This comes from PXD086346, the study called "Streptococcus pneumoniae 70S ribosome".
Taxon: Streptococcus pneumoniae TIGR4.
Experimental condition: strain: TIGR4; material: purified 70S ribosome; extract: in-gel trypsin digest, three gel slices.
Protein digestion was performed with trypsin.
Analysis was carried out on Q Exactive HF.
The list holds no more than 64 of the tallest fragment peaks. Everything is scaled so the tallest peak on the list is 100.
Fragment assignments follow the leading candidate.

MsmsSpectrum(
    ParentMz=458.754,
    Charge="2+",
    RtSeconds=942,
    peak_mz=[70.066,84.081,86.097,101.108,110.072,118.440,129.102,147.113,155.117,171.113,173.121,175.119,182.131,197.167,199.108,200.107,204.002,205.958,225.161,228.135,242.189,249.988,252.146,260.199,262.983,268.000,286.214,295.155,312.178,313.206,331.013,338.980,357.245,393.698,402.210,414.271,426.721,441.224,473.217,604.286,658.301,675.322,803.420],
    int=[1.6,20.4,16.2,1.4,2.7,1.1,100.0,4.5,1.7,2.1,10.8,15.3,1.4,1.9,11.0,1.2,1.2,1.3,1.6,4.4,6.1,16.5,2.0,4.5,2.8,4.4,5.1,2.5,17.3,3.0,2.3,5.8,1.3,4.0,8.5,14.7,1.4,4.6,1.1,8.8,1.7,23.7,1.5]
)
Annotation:
immonium K-NH3	84.081
immonium L/I	86.097
immonium K	101.108
immonium H	110.072
y1	175.119
b2-NH3	225.161
b2	242.189
y2-NH3	295.155
y2	312.178
y6-NH3²⁺	393.698
y6²⁺	402.210
y3	441.224
y4	604.286
y5-NH3	658.301
y5	675.322
y6	803.420
Assignment: LKAYEHR - 99%
Modifications: none
Molecular formula: C41H65N13O11
Monoisotopic mass: 915.4926 Da
Intensity explained: 40%
Bond coverage: 6 of 6
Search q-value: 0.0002
Protein: Small ribosomal subunit protein uS10 (rpsJ, P66339)
Position in protein: 10-16
Order not fixed by the main ion series: none